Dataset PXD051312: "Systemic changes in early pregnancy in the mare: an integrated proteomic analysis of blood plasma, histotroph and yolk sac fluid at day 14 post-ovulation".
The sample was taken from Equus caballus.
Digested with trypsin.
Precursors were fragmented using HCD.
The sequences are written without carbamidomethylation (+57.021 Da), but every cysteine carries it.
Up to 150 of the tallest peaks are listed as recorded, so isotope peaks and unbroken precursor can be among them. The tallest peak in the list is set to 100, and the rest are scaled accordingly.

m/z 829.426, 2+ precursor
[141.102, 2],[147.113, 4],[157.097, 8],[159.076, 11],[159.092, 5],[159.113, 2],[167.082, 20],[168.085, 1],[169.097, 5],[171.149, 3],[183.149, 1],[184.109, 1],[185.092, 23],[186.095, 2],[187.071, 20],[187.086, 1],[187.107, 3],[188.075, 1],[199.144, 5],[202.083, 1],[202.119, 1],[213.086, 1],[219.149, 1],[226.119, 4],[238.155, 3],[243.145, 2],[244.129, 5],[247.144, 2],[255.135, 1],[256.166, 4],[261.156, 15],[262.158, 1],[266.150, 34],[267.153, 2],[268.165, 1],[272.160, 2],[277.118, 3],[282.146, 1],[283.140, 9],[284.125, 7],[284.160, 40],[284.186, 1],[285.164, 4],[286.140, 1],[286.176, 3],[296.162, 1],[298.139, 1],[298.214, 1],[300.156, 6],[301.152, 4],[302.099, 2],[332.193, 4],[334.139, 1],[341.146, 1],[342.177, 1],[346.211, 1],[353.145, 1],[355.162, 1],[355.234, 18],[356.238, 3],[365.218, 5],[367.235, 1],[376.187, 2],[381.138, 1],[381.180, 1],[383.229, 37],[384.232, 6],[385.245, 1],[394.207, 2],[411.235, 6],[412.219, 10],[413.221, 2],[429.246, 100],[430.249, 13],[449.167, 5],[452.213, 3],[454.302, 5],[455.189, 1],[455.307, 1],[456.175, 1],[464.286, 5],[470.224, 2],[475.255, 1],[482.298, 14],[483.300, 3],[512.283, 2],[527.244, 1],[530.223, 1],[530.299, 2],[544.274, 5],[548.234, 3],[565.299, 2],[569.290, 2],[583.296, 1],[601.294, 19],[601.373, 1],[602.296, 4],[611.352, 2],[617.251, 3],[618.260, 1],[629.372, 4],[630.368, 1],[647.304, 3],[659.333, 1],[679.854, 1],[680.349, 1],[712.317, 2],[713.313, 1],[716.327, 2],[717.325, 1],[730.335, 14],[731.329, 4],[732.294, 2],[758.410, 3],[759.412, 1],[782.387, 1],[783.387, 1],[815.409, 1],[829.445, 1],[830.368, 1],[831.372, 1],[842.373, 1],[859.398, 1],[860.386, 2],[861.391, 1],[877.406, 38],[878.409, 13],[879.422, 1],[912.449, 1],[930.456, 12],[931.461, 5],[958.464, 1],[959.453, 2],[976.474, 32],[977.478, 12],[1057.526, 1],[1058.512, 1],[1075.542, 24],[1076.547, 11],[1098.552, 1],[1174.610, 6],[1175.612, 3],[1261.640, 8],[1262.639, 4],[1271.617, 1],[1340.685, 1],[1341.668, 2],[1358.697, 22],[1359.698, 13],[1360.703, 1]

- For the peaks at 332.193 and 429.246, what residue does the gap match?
  A difference of 97.053 is observed; it matches proline (P), residue mass 97.053.

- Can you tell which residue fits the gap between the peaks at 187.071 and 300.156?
  Delta = 113.085; match: leucine or isoleucine (L/I) (residue mass 113.084).

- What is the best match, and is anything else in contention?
  - DAIPSVVVFEGDPANK, probability 99%

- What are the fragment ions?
  141.102 (int. PA-CO); 147.113 (y1); 157.097 (int. PS-CO); 159.076 (a2); 159.113 (int. SV-CO); 167.082 (int. PS-H2O); 168.085 (int. PS-H2O isotope); 169.097 (int. PA); 171.149 (int. VV-CO); 185.092 (int. PS); 186.095 (int. PS isotope); 187.071 (b2); 187.107 (int. SV); 188.075 (b2 isotope); 199.144 (int. VV); 213.086 (int. DP); 219.149 (int. VF-CO); 243.145 (y2-H2O); 244.129 (y2-NH3); 247.144 (int. VF); 261.156 (y2); 262.158 (y2 isotope); 266.150 (int. PSV-H2O); 267.153 (int. PSV-H2O isotope); 268.165 (int. SVV-H2O); 272.160 (a3); 277.118 (int. FE); 282.146 (b3-H2O); 283.140 (int. PAN); 284.125 (int. DPA); 284.160 (int. PSV); 285.164 (int. PSV isotope); 286.176 (int. SVV); 298.214 (int. VVV); 300.156 (b3); 302.099 (int. EGD); 332.193 (y3); 334.139 (int. FEG); 341.146 (int. GDPA); 346.211 (int. VVF); 376.187 (int. VFE); 383.229 (int. PSVV); 384.232 (int. PSVV isotope); 385.245 (int. SVVV); 411.235 (y4-H2O); 412.219 (y4-NH3); 413.221 (y4-NH3 isotope); 429.246 (y4); 430.249 (y4 isotope); 449.167 (int. FEGD); 475.255 (int. VVFE); 482.298 (int. PSVVV); 483.300 (int. PSVVV isotope); 527.244 (y5-NH3); 544.274 (y5); 565.299 (b6-H2O); 601.294 (y6); 602.296 (y6 isotope); 679.854 (y13++); 680.349 (y13++ isotope); 730.335 (y7); 859.398 (y8-H2O); 860.386 (y8-NH3); 861.391 (y8-NH3 isotope); 877.406 (y8); 878.409 (y8 isotope); 958.464 (y9-H2O); 959.453 (y9-NH3); 976.474 (y9); 977.478 (y9 isotope); 1057.526 (y10-H2O); 1058.512 (y10-NH3); 1075.542 (y10); 1076.547 (y10 isotope); 1174.610 (y11); 1175.612 (y11 isotope); 1261.640 (y12); 1262.639 (y12 isotope); 1340.685 (y13-H2O); 1341.668 (y13-NH3); 1358.697 (y13); 1359.698 (y13 isotope); 1360.703 (y13 2nd isotope)

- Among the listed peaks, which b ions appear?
  b2 and b3.

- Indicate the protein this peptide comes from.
  Peroxiredoxin-5 (A0A9L0T6K3), residues 114 to 129 (other genes whose proteins hold it: 2).

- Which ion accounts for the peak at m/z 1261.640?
  That's y12 at m/z 1261.640, in other words the last 12 residues (SVVVFEGDPANK), charge 1+.

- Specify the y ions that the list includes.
  y1, y2, y3, y4, y5, y6, y7, y8, y9, y10, y11, y12 and y13.